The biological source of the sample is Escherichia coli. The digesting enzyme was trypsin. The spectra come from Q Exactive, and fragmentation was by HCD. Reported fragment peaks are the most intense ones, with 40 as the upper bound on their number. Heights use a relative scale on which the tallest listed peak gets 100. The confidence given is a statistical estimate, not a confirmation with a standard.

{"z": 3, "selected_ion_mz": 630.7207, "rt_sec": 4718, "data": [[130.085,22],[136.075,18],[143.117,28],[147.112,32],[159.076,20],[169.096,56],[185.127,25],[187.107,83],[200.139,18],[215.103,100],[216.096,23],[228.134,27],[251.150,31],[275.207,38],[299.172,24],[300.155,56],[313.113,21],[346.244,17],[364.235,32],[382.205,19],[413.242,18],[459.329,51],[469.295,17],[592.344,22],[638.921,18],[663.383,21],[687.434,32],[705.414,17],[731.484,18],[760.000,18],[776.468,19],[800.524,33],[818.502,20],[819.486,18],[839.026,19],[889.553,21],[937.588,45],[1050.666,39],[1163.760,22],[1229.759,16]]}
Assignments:
- y1, 147.112
- y2, 275.207
- y3, 346.244
- y4, 459.329
- y6, 687.434
- y7, 800.524
- y8, 937.588
- y8^2+, 469.295
- y9, 1050.666
- y10, 1163.760
- y11^2+, 638.921
- b2, 215.103
- y1-17, 130.085
- a2, 187.107
- internal TG, 159.076
- internal LA, 185.127
- internal AK, 200.139
- internal TGG, 216.096
- internal GGL, 228.134
- internal LH, 251.150
- internal GGLA, 299.172
- internal DLA, 300.155
- internal LLH, 364.235
- internal IDLA, 413.242
Candidate: VDTGGLALLLHLIDLAKK (99%)
Formula: C87H152N22O24 | Calculated mass: 1889.1350 Da | Bonds covered: 11 of 17 | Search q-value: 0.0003 | Species: Escherichia coli | Neutral mass: 1889.140 Da | Order not fixed by the main ion series: V1-D2, T3-A7, I13-D14